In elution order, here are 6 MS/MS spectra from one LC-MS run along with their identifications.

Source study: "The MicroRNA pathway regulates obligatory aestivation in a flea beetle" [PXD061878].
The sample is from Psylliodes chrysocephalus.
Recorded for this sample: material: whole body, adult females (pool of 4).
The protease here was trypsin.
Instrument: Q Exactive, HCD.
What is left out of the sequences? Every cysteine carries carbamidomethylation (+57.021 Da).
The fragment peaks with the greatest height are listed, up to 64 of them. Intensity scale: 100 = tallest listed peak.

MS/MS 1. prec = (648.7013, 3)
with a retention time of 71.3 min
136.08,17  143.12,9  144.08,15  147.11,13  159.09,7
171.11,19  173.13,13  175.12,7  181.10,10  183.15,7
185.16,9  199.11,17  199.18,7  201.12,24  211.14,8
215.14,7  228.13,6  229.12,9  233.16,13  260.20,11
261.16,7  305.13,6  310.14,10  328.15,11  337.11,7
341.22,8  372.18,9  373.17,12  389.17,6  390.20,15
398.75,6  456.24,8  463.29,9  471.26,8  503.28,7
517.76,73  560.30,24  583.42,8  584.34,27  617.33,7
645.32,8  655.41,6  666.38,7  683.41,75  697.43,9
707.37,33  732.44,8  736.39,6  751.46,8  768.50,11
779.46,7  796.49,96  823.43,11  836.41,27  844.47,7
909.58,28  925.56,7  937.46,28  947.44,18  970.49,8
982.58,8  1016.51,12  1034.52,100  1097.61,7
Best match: KDNLLVLIPTEFGIQDK via the M+1 peak
ID confidence: confident, 99%
Other contenders: none close
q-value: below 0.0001
From protein: DUF8206 domain-containing protein (PSYICH_LOCUS11019, A0A9P0CYN2)
Residues: 64-80
Order not shown by the fragments: K1-L4, Q15-D16
Fragment annotation:
136.08,17 [?]  143.12,9 [internal GI-CO]  144.08,15 [?]  147.11,13 [y1]  159.09,7 [?]
171.11,19 [internal GI]  173.13,13 [?]  175.12,7 [?]  181.10,10 [internal PT-H2O]  183.15,7 [internal IP-CO]
185.16,9 [?]  199.11,17 [internal PT]  199.18,7 [?]  201.12,24 [?]  211.14,8 [internal IP]
215.14,7 [?]  228.13,6 [internal NL]  229.12,9 [?]  233.16,13 [?]  260.20,11 [?]
261.16,7 [?]  305.13,6 [?]  310.14,10 [internal PTE-H2O]  328.15,11 [internal PTE]  337.11,7 [?]
341.22,8 [internal NLL]  372.18,9 [y3-H2O]  373.17,12 [y3-NH3]  389.17,6 [?]  390.20,15 [y3]
398.75,6 [b7 2+]  456.24,8 [internal DNLL]  463.29,9 [?]  471.26,8 [b4]  503.28,7 [y4]
517.76,73 [y9 2+]  560.30,24 [y5]  583.42,8 [?]  584.34,27 [b5]  617.33,7 [?]
645.32,8 [internal PTEFGI]  655.41,6 [?]  666.38,7 [b6-NH3]  683.41,75 [b6]  697.43,9 [?]
707.37,33 [y6]  732.44,8 [?]  736.39,6 [?]  751.46,8 [?]  768.50,11 [a7]
779.46,7 [b7-NH3]  796.49,96 [b7]  823.43,11 [?]  836.41,27 [y7]  844.47,7 [?]
909.58,28 [b8]  925.56,7 [?]  937.46,28 [y8]  947.44,18 [?]  970.49,8 [?]
982.58,8 [?]  1016.51,12 [y9-H2O]  1034.52,100 [y9]  1097.61,7 [?]

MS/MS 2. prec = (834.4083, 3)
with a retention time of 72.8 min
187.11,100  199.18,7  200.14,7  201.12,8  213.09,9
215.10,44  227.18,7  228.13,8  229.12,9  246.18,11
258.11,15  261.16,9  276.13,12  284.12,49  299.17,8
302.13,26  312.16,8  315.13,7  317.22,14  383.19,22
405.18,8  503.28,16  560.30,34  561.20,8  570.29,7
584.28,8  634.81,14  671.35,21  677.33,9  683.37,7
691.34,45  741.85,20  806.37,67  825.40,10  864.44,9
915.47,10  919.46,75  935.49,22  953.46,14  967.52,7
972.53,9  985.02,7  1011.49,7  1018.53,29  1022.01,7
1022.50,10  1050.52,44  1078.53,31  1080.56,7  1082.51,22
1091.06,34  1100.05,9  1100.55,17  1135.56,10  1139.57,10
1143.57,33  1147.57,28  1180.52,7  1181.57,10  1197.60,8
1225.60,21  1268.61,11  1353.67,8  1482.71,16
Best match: DVSVGGRPFYFQEVIDMGGEAVK via the M+1 peak
ID confidence: confident, 99%
Other contenders: none close
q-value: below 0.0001
From protein: Alpha-amylase (PSYICH_LOCUS12704, A0A9P0GIJ6)
Residues: 223-245
Order not shown by the fragments: D1-V2, G6-R7, P8-F9, G18-E20, V22-K23
Fragment annotation:
187.11,100 [a2]  199.18,7 [?]  200.14,7 [?]  201.12,8 [internal EV-CO]  213.09,9 [?]
215.10,44 [b2]  227.18,7 [?]  228.13,8 [?]  229.12,9 [internal EV]  246.18,11 [y2]
258.11,15 [internal QE]  261.16,9 [?]  276.13,12 [internal FQ]  284.12,49 [b3-H2O]  299.17,8 [?]
302.13,26 [b3]  312.16,8 [?]  315.13,7 [internal GGEA]  317.22,14 [y3]  383.19,22 [b4-H2O]
405.18,8 [internal FQE]  503.28,16 [?]  560.30,34 [y6]  561.20,8 [?]  570.29,7 [?]
584.28,8 [?]  634.81,14 [?]  671.35,21 [b7]  677.33,9 [b12 2+]  683.37,7 [?]
691.34,45 [y7]  741.85,20 [b13 2+]  806.37,67 [y8]  825.40,10 [?]  864.44,9 [?]
915.47,10 [b9]  919.46,75 [y9]  935.49,22 [?]  953.46,14 [?]  967.52,7 [?]
972.53,9 [?]  985.02,7 [?]  1011.49,7 [?]  1018.53,29 [y10]  1022.01,7 [y18 2+]
1022.50,10 [?]  1050.52,44 [y19 2+]  1078.53,31 [b10]  1080.56,7 [?]  1082.51,22 [?]
1091.06,34 [?]  1100.05,9 [y20 2+]  1100.55,17 [y20 2+ isotope]  1135.56,10 [?]  1139.57,10 [?]
1143.57,33 [y21 2+]  1147.57,28 [y11]  1180.52,7 [?]  1181.57,10 [?]  1197.60,8 [a11]
1225.60,21 [b11]  1268.61,11 [?]  1353.67,8 [b12]  1482.71,16 [b13]

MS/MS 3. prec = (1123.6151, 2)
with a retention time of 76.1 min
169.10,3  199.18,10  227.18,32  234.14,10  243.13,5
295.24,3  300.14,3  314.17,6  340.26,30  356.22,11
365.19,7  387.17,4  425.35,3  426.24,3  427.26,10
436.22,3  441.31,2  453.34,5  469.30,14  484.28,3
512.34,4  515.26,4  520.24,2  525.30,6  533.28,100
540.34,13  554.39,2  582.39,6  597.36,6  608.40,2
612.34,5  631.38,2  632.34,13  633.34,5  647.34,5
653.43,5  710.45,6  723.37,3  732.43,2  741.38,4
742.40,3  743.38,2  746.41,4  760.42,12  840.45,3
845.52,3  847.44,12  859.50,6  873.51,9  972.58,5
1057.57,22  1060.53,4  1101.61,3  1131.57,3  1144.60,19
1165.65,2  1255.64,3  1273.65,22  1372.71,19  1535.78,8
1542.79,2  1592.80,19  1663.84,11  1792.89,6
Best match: ILLLEAGYVESPISQVPAMSK via the M+1 peak
ID confidence: confident, 99%
Other contenders: none close
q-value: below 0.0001
From protein: Glucose-methanol-choline oxidoreductase N-terminal domain-containing protein (PSYICH_LOCUS8790, A0A9P0GFY0)
Residues: 88-108
Order not shown by the fragments: P12-I13, S14-Q15, S20-K21
Fragment annotation:
169.10,3 [internal PA]  199.18,10 [a2]  227.18,32 [b2]  234.14,10 [y2]  243.13,5 [internal LE]
295.24,3 [?]  300.14,3 [internal PAM]  314.17,6 [internal LEA]  340.26,30 [b3]  356.22,11 [internal LLE]
365.19,7 [y3]  387.17,4 [internal PAMS]  425.35,3 [a4]  426.24,3 [internal PISQ]  427.26,10 [internal LLEA]
436.22,3 [y4]  441.31,2 [?]  453.34,5 [b4]  469.30,14 [internal LLLE]  484.28,3 [?]
512.34,4 [?]  515.26,4 [y5-H2O]  520.24,2 [?]  525.30,6 [internal PISQV]  533.28,100 [y5]
540.34,13 [?]  554.39,2 [a5]  582.39,6 [b5]  597.36,6 [?]  608.40,2 [?]
612.34,5 [?]  631.38,2 [?]  632.34,13 [y6]  633.34,5 [?]  647.34,5 [?]
653.43,5 [b6]  710.45,6 [b7]  723.37,3 [?]  732.43,2 [?]  741.38,4 [?]
742.40,3 [y7-H2O]  743.38,2 [y7-NH3]  746.41,4 [?]  760.42,12 [?]  840.45,3 [?]
845.52,3 [a8]  847.44,12 [y8]  859.50,6 [?]  873.51,9 [b8]  972.58,5 [b9]
1057.57,22 [y10]  1060.53,4 [?]  1101.61,3 [b10]  1131.57,3 [?]  1144.60,19 [y11]
1165.65,2 [?]  1255.64,3 [y12-H2O]  1273.65,22 [y12]  1372.71,19 [y13]  1535.78,8 [y14]
1542.79,2 [?]  1592.80,19 [y15]  1663.84,11 [y16]  1792.89,6 [y17]

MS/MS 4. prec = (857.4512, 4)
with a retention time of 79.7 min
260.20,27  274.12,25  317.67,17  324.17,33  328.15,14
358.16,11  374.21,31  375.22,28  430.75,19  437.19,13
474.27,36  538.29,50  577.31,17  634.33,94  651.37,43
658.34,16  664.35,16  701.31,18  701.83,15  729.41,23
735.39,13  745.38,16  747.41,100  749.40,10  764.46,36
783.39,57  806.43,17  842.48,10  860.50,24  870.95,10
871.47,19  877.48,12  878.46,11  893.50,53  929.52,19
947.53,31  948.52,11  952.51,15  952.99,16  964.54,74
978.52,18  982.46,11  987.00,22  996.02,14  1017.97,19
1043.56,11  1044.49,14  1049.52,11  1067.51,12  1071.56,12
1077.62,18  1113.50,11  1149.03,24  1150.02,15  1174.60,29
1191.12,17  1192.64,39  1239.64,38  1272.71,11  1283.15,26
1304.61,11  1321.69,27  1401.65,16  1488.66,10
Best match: HSVPGVGLISPPPHHDIYSIEDLAELIYDLK via the M+2 peak
ID confidence: confident, 99%
Other contenders: none close
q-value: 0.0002
From protein: Glutamate synthase [NADH] (PSYICH_LOCUS5645, A0A9P0GCQ0)
Residues: 983-1013
Order not shown by the fragments: H1-V3, P4-V6, P12-I17, L30-K31
Fragment annotation:
260.20,27 [y2]  274.12,25 [?]  317.67,17 [b7 2+]  324.17,33 [b3]  328.15,14 [?]
358.16,11 [internal IED]  374.21,31 [b8 2+]  375.22,28 [y3]  430.75,19 [b9 2+]  437.19,13 [?]
474.27,36 [b10 2+]  538.29,50 [y4]  577.31,17 [b6]  634.33,94 [b7]  651.37,43 [y5]
658.34,16 [?]  664.35,16 [b19 3+]  701.31,18 [?]  701.83,15 [?]  729.41,23 [b8-H2O]
735.39,13 [?]  745.38,16 [?]  747.41,100 [b8]  749.40,10 [?]  764.46,36 [y6]
783.39,57 [b22 3+]  806.43,17 [?]  842.48,10 [b9-H2O]  860.50,24 [b9]  870.95,10 [b17 2+]
871.47,19 [?]  877.48,12 [?]  878.46,11 [?]  893.50,53 [y7]  929.52,19 [b10-H2O]
947.53,31 [b10]  948.52,11 [?]  952.51,15 [b18 2+]  952.99,16 [?]  964.54,74 [y8]
978.52,18 [?]  982.46,11 [?]  987.00,22 [b19-H2O 2+]  996.02,14 [b19 2+]  1017.97,19 [?]
1043.56,11 [b20-H2O 2+]  1044.49,14 [?]  1049.52,11 [?]  1067.51,12 [?]  1071.56,12 [?]
1077.62,18 [y9]  1113.50,11 [?]  1149.03,24 [?]  1150.02,15 [?]  1174.60,29 [b22 2+]
1191.12,17 [y20 2+]  1192.64,39 [y10]  1239.64,38 [y21 2+]  1272.71,11 [?]  1283.15,26 [y22 2+]
1304.61,11 [?]  1321.69,27 [y11]  1401.65,16 [?]  1488.66,10 [?]

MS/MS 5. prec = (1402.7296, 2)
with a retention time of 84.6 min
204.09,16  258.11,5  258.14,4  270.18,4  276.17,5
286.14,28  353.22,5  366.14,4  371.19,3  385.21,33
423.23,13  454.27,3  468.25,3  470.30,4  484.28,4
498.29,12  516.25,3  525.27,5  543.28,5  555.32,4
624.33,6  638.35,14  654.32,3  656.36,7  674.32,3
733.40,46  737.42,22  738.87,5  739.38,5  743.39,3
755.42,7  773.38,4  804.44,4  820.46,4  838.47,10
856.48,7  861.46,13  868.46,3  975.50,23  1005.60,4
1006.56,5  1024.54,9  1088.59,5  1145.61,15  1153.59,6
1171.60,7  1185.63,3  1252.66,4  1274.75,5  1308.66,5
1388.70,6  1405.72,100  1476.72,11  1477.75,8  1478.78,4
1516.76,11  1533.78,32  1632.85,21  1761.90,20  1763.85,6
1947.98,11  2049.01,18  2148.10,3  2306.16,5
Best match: DGIVIGTVTWEVQPYGINGAPNVFTR via the M+1 peak
ID confidence: confident, 99%
Other contenders: none close
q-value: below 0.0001
From protein: Peptidase S1 domain-containing protein (PSYICH_LOCUS1643, A0A9P0CAT5)
Residues: 210-235
Order not shown by the fragments: D1-I3, G6-T7, P21-V23, T25-R26
Fragment annotation:
204.09,16 [?]  258.11,5 [?]  258.14,4 [a3]  270.18,4 [internal GIV]  276.17,5 [y2]
286.14,28 [b3]  353.22,5 [?]  366.14,4 [?]  371.19,3 [?]  385.21,33 [b4]
423.23,13 [y3]  454.27,3 [?]  468.25,3 [?]  470.30,4 [a5]  484.28,4 [?]
498.29,12 [b5]  516.25,3 [internal VTWE]  525.27,5 [?]  543.28,5 [?]  555.32,4 [?]
624.33,6 [?]  638.35,14 [b7-H2O]  654.32,3 [?]  656.36,7 [b7]  674.32,3 [?]
733.40,46 [y6]  737.42,22 [b8-H2O]  738.87,5 [?]  739.38,5 [?]  743.39,3 [?]
755.42,7 [b8]  773.38,4 [?]  804.44,4 [y7]  820.46,4 [?]  838.47,10 [b9-H2O]
856.48,7 [b9]  861.46,13 [y8]  868.46,3 [?]  975.50,23 [y9]  1005.60,4 [?]
1006.56,5 [?]  1024.54,9 [b10-H2O]  1088.59,5 [y10]  1145.61,15 [y11]  1153.59,6 [y21 2+]
1171.60,7 [b11]  1185.63,3 [?]  1252.66,4 [b12-H2O]  1274.75,5 [?]  1308.66,5 [y12]
1388.70,6 [y13-NH3]  1405.72,100 [y13]  1476.72,11 [?]  1477.75,8 [?]  1478.78,4 [?]
1516.76,11 [y14-NH3]  1533.78,32 [y14]  1632.85,21 [y15]  1761.90,20 [y16]  1763.85,6 [?]
1947.98,11 [y17]  2049.01,18 [y18]  2148.10,3 [y19]  2306.16,5 [y21]

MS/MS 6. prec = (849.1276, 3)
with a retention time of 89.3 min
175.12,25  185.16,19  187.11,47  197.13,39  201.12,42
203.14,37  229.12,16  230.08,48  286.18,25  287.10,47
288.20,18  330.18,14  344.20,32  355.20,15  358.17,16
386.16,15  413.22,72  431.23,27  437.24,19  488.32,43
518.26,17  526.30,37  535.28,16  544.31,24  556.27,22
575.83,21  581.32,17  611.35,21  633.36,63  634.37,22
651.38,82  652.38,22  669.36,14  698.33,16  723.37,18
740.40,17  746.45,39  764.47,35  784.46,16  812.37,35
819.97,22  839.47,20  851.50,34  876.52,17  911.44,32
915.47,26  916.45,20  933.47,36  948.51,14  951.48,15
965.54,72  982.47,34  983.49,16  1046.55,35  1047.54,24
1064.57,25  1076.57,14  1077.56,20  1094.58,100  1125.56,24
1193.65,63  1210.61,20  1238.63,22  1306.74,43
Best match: NDGVGLLAVNDGILVENSIYSILR via the M+1 peak
ID confidence: confident, 99%
Other contenders: none close
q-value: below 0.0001
From protein: Farnesyl pyrophosphate synthase (PSYICH_LOCUS1910, A0A9P0G788)
Residues: 201-224
Order not shown by the fragments: N1-D2, G5-L6, N10-G12, S21-I22
Fragment annotation:
175.12,25 [y1]  185.16,19 [?]  187.11,47 [?]  197.13,39 [?]  201.12,42 [internal SI]
203.14,37 [?]  229.12,16 [internal VE]  230.08,48 [b2]  286.18,25 [?]  287.10,47 [b3]
288.20,18 [y2]  330.18,14 [?]  344.20,32 [?]  355.20,15 [?]  358.17,16 [a4]
386.16,15 [b4]  413.22,72 [?]  431.23,27 [?]  437.24,19 [?]  488.32,43 [y4]
518.26,17 [?]  526.30,37 [?]  535.28,16 [?]  544.31,24 [?]  556.27,22 [b6]
575.83,21 [?]  581.32,17 [?]  611.35,21 [?]  633.36,63 [?]  634.37,22 [?]
651.38,82 [y5]  652.38,22 [?]  669.36,14 [b7]  698.33,16 [?]  723.37,18 [b8-NH3]
740.40,17 [b8]  746.45,39 [?]  764.47,35 [y6]  784.46,16 [?]  812.37,35 [?]
819.97,22 [?]  839.47,20 [b9]  851.50,34 [y7]  876.52,17 [?]  911.44,32 [?]
915.47,26 [?]  916.45,20 [?]  933.47,36 [?]  948.51,14 [y8-NH3]  951.48,15 [?]
965.54,72 [y8]  982.47,34 [?]  983.49,16 [?]  1046.55,35 [?]  1047.54,24 [?]
1064.57,25 [?]  1076.57,14 [y9-H2O]  1077.56,20 [y9-NH3]  1094.58,100 [y9]  1125.56,24 [b12]
1193.65,63 [y10]  1210.61,20 [?]  1238.63,22 [b13]  1306.74,43 [y11]